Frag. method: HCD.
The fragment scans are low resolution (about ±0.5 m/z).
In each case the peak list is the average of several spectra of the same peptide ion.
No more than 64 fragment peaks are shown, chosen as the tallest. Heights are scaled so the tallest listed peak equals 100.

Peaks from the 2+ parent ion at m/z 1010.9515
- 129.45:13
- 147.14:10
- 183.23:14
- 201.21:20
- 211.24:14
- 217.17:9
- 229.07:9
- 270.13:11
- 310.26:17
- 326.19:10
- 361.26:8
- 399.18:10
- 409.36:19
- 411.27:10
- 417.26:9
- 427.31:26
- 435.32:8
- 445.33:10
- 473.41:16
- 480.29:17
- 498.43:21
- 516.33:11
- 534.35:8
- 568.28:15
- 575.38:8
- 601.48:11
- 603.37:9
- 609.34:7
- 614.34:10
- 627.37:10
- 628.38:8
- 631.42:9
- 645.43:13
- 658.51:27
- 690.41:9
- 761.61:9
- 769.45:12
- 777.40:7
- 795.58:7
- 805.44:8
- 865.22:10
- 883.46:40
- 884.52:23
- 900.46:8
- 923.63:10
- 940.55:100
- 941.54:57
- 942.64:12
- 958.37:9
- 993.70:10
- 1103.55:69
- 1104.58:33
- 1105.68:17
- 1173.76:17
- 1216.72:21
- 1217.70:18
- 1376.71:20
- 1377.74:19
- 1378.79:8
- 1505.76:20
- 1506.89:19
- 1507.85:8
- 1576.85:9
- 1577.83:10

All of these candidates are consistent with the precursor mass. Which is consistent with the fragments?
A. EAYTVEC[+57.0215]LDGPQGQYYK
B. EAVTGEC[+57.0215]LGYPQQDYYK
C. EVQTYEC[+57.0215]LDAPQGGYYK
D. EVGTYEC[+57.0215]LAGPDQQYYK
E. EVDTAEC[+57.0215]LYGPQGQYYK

E: EVDTAEC[+57.0215]LYGPQGQYYK.

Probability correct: 99%
Peak identities: [(147.14, "y1"), (310.26, "y2"), (473.41, "y3"), (601.48, "y4"), (658.51, "y5"), (883.46, "y7"), (940.55, "y8"), (1103.55, "y9"), (1216.72, "y10"), (1376.71, "y11"), (1505.76, "y12"), (1576.85, "y13"), (229.07, "b2"), (445.33, "b4"), (516.33, "b5"), (645.43, "b6"), (805.44, "b7"), (769.45, "y6-NH3"), (211.24, "b2-H2O"), (326.19, "b3-H2O"), (427.31, "b4-H2O"), (498.43, "b5-H2O"), (627.37, "b6-H2O"), (900.46, "b8-H2O"), (201.21, "a2"), (417.26, "a4"), (777.40, "a7"), (884.52, "y7 13C"), (941.54, "y8 13C"), (1104.58, "y9 13C"), (1217.70, "y10 13C"), (1377.74, "y11 13C"), (1506.89, "y12 13C"), (1577.83, "y13 13C")]